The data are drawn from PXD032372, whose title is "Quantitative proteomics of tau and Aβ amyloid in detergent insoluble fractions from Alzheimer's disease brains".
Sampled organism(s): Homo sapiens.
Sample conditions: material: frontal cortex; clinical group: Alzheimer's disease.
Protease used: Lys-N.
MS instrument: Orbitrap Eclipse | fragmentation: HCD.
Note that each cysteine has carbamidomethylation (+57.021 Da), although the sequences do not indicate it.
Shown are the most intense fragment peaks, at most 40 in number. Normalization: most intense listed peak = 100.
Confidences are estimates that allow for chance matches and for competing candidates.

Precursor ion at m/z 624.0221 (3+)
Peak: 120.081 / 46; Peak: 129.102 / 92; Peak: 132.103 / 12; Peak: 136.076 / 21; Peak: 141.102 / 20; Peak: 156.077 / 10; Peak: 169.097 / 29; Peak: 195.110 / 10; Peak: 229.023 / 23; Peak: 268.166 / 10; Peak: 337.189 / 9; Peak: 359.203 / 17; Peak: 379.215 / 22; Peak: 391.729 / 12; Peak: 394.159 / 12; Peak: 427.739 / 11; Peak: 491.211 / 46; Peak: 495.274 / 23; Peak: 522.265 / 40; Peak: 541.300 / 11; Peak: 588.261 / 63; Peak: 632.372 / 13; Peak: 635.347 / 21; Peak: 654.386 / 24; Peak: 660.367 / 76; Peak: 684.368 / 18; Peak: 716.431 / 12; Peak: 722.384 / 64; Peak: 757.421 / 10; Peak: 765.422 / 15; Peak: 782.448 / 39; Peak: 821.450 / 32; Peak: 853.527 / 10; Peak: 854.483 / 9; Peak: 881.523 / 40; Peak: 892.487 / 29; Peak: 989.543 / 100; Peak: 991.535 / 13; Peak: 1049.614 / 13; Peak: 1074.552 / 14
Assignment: KINQGLQVPAVSLYPSR (99%)
PTMs: none; Monoisotopic mass: 1869.0472 Da; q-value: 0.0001; Measured neutral mass: 1869.044 Da; Order not shown by the fragments: K1-G5, P15-R17
Fragment annotation: 136.076 (Y immonium); 141.102 (internal PA-CO); 169.097 (internal PA); 268.166 (internal VPA); 359.203 (y3); 391.729 (b7²⁺); 495.274 (y9²⁺); 522.265 (y4); 541.300 (b5); 635.347 (y5); 654.386 (b6); 722.384 (y6); 765.422 (b7-NH3); 782.448 (b7); 821.450 (y7); 853.527 (a8); 881.523 (b8); 892.487 (y8); 989.543 (y9); 1049.614 (b10)